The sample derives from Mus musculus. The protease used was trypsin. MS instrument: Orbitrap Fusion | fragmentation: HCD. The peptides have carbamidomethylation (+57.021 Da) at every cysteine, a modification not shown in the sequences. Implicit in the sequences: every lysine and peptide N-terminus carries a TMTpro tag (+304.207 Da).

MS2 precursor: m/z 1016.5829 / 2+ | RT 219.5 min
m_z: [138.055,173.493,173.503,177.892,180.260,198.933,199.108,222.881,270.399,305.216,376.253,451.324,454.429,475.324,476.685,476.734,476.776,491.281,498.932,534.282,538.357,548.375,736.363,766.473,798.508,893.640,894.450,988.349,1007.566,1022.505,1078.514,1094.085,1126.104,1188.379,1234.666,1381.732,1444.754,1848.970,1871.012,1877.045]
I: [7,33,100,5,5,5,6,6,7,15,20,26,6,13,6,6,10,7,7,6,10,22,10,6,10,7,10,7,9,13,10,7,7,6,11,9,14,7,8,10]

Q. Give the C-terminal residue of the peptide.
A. K = lysine.

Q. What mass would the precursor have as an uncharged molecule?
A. From (m/z − 1.00728) × 2 we get 2031.151 Da.

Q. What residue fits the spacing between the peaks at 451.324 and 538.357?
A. Difference 87.033, in line with serine (S) (residue mass 87.032).

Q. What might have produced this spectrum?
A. ADTSSQGALVFLSK, probability 99%

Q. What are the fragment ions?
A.
* 305.216 = whole tag
* 376.253 = b1
* 451.324 = y1
* 491.281 = b2
* 538.357 = y2
* 798.508 = y4
* 894.450 = b6
* 1022.505 = b8
* 1234.666 = b10
* 1381.732 = b11

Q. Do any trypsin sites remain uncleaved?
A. No site was missed.

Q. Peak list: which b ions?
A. b1, b2, b6, b8, b10 and b11.